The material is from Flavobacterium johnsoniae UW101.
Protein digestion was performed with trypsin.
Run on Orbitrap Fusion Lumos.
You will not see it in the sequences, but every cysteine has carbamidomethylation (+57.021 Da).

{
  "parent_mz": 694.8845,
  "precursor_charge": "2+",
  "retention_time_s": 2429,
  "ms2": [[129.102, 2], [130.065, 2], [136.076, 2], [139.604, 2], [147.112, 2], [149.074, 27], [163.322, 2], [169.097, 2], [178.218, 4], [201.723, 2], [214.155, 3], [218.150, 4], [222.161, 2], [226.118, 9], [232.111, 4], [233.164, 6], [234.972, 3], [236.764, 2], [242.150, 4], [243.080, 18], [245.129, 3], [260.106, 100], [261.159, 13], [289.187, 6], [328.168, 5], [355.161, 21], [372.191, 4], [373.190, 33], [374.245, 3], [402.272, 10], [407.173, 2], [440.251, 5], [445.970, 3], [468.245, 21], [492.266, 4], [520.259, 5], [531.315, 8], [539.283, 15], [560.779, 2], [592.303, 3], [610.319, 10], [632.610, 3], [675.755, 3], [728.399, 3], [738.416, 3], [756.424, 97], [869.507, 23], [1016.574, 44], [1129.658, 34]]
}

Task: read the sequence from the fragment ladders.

A precursor at m/z 694.8845 with charge 2+ means a neutral mass of 1387.754 Da.

y series, read from the C-terminus, starting from water plus a proton (19.018):
y1 147.112: +128.094 = K
y2 218.150: +71.038 = A
y3 289.187: +71.037 = A
y4 402.272: +113.085 = L/I
y5 531.315: +129.043 = E
y7 756.424: +225.109 = perhaps P + Q (order unknown)
y8 869.507: +113.083 = L/I
y9 1016.574: +147.067 = F
y10 1129.658: +113.084 = L/I
Beyond the last y ion, up to the whole peptide (MH+): 259.10 = perhaps C(+57.02) + V, or M + Q (order unknown)

b series, N-terminal residue first, counted from a proton (1.007):
b2 260.106: +259.099 = perhaps C(+57.02) + V, or M + Q (order unknown)
b3 373.190: +113.084 = L/I
b4 520.259: +147.069 = F

Reading, N- to C-terminus: [259.099]LFL[225.109]ELAAK (unresolved stretches are given as masses). Read L as L or I.

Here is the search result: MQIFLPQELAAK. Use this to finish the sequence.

MQ accounts for the 259.099 gap (calc. 259.099).
PQ accounts for the 225.109 gap (calc. 225.111).
Whole peptide: calculated 1387.753 Da, measured 1387.754.

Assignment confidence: almost certain, 99%
Annotated peaks:
  260.106 b2+
  756.424 y7+
  1016.574 y9+
  1129.658 y10+
  373.190 b3+
  869.507 y8+
  355.161 internal-PQE
  468.245 internal-LPQE
  243.080 b2-NH3+
  539.283 internal-PQELA
  261.159 internal-IF
  402.272 y4+
  610.319 internal-PQELAA
  226.118 internal-PQ
  531.315 y5+
  289.187 y3+
  233.164 internal-IF-CO
  520.259 b4+
  232.111 a2+
  218.150 y2+
  242.150 internal-QI
  492.266 a4+
  374.245 internal-IFL
  214.155 internal-QI-CO
  738.416 y7-H2O+
  129.102 y1-H2O+
  147.112 y1+